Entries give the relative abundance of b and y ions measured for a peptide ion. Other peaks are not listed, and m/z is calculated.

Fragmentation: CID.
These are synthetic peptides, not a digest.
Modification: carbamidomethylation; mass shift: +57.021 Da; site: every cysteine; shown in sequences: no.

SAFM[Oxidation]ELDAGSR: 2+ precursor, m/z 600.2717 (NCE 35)
175.119 1 y1
253.122 1 y5 2+
262.151 5 y2
306.145 6 b3
309.664 1 y6 2+
319.172 12 y3
374.185 2 y7 2+
390.210 25 y4
447.703 6 y8 2+
453.180 14 b4
505.237 35 y5
521.237 100 y9 2+
556.756 9 y10 2+
582.223 67 b5
618.321 24 y6
695.307 13 b6
747.363 29 y7
810.334 14 b7
881.371 8 b8
894.399 26 y8
938.392 4 b9
1025.424 3 b10
1041.467 5 y9

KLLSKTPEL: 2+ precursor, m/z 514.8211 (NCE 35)
242.186 12 b2
261.145 1 y2
294.174 1 y5 2+
336.226 1 b6 2+
355.270 13 b3
358.197 42 y3
384.753 3 b7 2+
394.232 1 y7 2+
442.302 12 b4
449.274 71 b8 2+
459.245 26 y4
570.397 22 b5
587.340 10 y5
671.445 19 b6
674.372 43 y6
768.498 2 b7
787.456 100 y7
897.540 3 b8
900.540 72 y8

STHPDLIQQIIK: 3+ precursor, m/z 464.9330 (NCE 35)
130.602 1 y2 2+
147.113 6 y1
187.144 1 y3 2+
189.087 1 b2
251.173 1 y4 2+
260.197 8 y2
269.616 1 b5 2+
315.203 16 y5 2+
326.146 5 b3
326.158 5 b6 2+
371.745 11 y6 2+
373.281 10 y3
382.701 65 b7 2+
423.199 1 b4
446.730 14 b8 2+
485.800 1 y8 2+
501.340 20 y4
510.759 9 b9 2+
534.327 3 y9 2+
538.226 2 b5
567.301 35 b10 2+
602.856 3 y10 2+
623.843 41 b11 2+
629.398 100 y5
651.310 43 b6
653.380 3 y11 2+
742.482 3 y6
764.394 12 b7
855.566 1 y7
892.452 1 b8
1020.511 1 b9
1133.595 1 b10

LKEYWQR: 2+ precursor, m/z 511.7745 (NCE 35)
175.119 2 y1
242.186 15 b2
303.178 3 y2
371.229 11 b3
391.185 1 y5 2+
424.719 1 b6 2+
455.233 30 y6 2+
489.257 11 y3
534.292 2 b4
652.320 28 y4
720.372 2 b5
781.363 100 y5
848.430 3 b6
909.458 1 y6